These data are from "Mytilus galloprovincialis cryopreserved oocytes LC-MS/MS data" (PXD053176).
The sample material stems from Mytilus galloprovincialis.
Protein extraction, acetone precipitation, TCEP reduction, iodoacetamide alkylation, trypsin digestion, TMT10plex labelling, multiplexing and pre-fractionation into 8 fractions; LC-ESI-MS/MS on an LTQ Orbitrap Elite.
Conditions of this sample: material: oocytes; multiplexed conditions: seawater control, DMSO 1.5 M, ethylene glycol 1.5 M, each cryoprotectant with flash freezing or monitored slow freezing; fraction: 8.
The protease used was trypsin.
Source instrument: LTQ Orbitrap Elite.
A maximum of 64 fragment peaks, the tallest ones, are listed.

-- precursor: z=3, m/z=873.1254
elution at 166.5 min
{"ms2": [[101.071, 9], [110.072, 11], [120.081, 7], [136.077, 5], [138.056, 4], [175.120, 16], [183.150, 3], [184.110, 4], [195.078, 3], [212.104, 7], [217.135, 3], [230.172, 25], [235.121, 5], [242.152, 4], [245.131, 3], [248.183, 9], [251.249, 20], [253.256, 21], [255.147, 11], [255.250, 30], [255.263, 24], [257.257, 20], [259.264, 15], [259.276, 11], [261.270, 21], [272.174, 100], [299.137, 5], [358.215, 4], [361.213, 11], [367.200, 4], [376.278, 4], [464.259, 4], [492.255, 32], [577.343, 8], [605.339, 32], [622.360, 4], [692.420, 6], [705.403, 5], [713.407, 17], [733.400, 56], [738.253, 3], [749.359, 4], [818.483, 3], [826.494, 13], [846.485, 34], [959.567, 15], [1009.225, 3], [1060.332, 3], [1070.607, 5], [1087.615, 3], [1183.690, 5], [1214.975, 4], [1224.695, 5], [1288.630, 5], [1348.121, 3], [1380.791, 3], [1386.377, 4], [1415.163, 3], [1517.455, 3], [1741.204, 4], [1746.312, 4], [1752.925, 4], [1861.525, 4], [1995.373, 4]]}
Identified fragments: y1+ +R (175.120), y2+ +P (272.174), y6+ (749.359), y11+ (1288.630), b1+ +(tmt)-M (361.213), b2+ +M (492.255), b3+ +I (605.339), b4+ +Q (733.400), b5+ +L (846.485), b6+ +L (959.567), y2-NH3+ (255.147), b7-NH3+ (1070.607), a2+ (464.259), a3+ (577.343), a4+ (705.403), int. NP-CO (184.110), int. NP (212.104), int. IQ (242.152), int. PNS (299.137), imm. Q (101.071), imm. F (120.081), tag ion (230.172)
Hits:
- (tmt)-MMIQLLQQNPNSLQSFQDPR	0.99
Mods: a TMT 6/10/11-plex tag on the N-terminus
Monoisotopic mass: 2616.3355 Da
Precursor mass error: +7.2 ppm
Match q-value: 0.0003
Protein: Stress-induced-phosphoprotein 1 (MGAL_10B006565, A0A8B6HJH3)
Neutral mass: 2616.354 Da
Residues whose order the peaks leave open: Q7-N9, P10-Q14, S15-D18
Likely interfering peptide: (tmt)-GTPIDLPFLVLPHGQITTNK(tmt) (3+, m/z 873.86): y1+ (376.278), y4+ (692.420), b5+ (713.407), b6+ (826.494), y9+ (1224.695)